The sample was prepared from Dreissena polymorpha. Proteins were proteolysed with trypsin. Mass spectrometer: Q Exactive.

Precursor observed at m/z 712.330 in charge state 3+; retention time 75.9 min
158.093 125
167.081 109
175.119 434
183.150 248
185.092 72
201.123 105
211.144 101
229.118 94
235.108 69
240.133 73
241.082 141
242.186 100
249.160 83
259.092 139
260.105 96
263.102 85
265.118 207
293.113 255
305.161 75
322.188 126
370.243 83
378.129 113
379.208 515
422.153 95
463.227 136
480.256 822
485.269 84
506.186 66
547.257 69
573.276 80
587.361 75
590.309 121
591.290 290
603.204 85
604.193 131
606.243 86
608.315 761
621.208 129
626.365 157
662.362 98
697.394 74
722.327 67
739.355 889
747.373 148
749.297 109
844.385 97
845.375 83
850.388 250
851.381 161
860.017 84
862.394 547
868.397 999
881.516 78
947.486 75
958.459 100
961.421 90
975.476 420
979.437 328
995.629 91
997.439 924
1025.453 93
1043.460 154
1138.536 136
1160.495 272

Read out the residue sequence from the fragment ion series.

Precursor m/z = 712.330, charge = 3+, neutral mass = 2133.968 Da.

Beginning at water plus a proton (19.018), read the y ions from the C-terminus:
y1 175.119: +156.101 = R
y2 322.188: +147.069 = F
y3 379.208: +57.020 = G
y4 480.256: +101.048 = T
y5 608.315: +128.059 = Q
y6 739.355: +131.040 = M
y7 868.397: +129.042 = E
y8 997.439: +129.042 = E
y9 1160.495: +163.056 = Y
From: last y ion; to: whole peptide (MH+); difference: 974.48 = residues left unassigned

We read the b series from the N-terminus, starting from a proton (1.007):
b2 242.186: +241.179 = maybe K + L/I; order not shown
b3 370.243: +128.057 = Q
b4 485.269: +115.026 = D
b6 747.373: +262.104 = maybe D + F; order not shown
b7 862.394: +115.021 = D
b8 975.476: +113.082 = L/I
b9 1138.536: +163.060 = Y

Reading, N- to C-terminus: <241.179>QD<262.104>DLYEEMQTGFR (unresolved stretches are given as masses). Each L may be isoleucine.

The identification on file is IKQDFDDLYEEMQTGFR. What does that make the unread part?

- IK: calculated 241.179, observed 241.179
- FD: calculated 262.095, observed 262.104
Total: 2133.968 Da calculated, 2133.968 Da from the precursor.

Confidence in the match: secure
Fragment matches:
y1-17	158.09
y1	175.12
internal-DL-28	201.12
internal-DL	229.12
internal-DF-28	235.11
internal-EE-18	241.08
b2	242.19
internal-EE	259.09
internal-MQ	260.11
internal-DF	263.10
internal-YE-28	265.12
internal-YE	293.11
y2-17	305.16
y2	322.19
b3	370.24
internal-DFD	378.13
y3	379.21
internal-YEE	422.15
y4-17	463.23
y4	480.26
b4	485.27
internal-QDFD	506.19
y5-18	590.31
y5-17	591.29
y5	608.32
y6-17	722.33
y6	739.36
b6	747.37
b7-18	844.39
b7-17	845.38
y7-18	850.39
b7	862.39
y7	868.40
a8	947.49
b8-17	958.46
b8	975.48
y8-18	979.44
y8	997.44
b9	1138.54
y9	1160.50